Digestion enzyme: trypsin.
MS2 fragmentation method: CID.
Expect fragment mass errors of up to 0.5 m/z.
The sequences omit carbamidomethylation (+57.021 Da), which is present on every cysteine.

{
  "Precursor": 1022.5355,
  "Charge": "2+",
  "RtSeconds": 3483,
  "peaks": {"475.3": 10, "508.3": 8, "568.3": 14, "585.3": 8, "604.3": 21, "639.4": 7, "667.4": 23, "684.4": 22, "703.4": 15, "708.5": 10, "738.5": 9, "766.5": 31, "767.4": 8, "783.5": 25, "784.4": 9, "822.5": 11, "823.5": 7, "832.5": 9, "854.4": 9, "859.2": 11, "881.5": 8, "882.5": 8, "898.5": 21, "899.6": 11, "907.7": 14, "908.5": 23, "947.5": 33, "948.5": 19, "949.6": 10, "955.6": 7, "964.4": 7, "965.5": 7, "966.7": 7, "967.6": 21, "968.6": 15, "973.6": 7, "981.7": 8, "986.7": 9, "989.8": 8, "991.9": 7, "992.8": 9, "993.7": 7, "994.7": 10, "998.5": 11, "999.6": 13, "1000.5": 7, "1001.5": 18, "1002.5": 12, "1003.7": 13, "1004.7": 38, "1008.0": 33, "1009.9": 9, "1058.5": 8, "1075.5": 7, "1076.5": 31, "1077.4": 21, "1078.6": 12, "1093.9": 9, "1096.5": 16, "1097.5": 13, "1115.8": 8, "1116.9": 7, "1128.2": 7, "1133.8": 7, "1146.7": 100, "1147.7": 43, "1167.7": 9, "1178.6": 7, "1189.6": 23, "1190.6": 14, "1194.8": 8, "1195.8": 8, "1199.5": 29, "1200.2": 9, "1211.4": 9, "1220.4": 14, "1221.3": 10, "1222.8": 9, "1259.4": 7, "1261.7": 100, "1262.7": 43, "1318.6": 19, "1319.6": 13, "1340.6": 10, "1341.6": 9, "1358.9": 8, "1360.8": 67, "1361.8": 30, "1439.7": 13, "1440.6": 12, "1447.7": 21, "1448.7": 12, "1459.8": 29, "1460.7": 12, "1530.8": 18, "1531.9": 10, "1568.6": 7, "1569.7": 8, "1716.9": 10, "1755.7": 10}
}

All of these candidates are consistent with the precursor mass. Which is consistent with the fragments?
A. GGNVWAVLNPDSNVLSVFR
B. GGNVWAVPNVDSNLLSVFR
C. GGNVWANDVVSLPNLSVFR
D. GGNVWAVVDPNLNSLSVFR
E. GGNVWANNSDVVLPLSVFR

Answer: D

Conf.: 0.99
Fragment annotation:
m/z 508.3: y4
m/z 708.5: y6
m/z 822.5: y7
m/z 1146.7: y10
m/z 1261.7: y11
m/z 1360.8: y12
m/z 1459.8: y13
m/z 1530.8: y14
m/z 1716.9: y15
m/z 859.2: y15++
m/z 908.5: y16++
m/z 965.5: y17++
m/z 585.3: b6
m/z 684.4: b7
m/z 783.5: b8
m/z 898.5: b9
m/z 1222.8: b12
m/z 568.3: b6-NH3
m/z 667.4: b7-NH3
m/z 881.5: b9-NH3
m/z 1318.6: b13-H2O
m/z 967.6: a10
m/z 784.4: b8 13C
m/z 823.5: y7 13C
m/z 899.6: b9 13C
m/z 1147.7: y10 13C
m/z 1262.7: y11 13C
m/z 1319.6: b13-H2O 13C
m/z 1361.8: y12 13C
m/z 1460.7: y13 13C
m/z 1531.9: y14 13C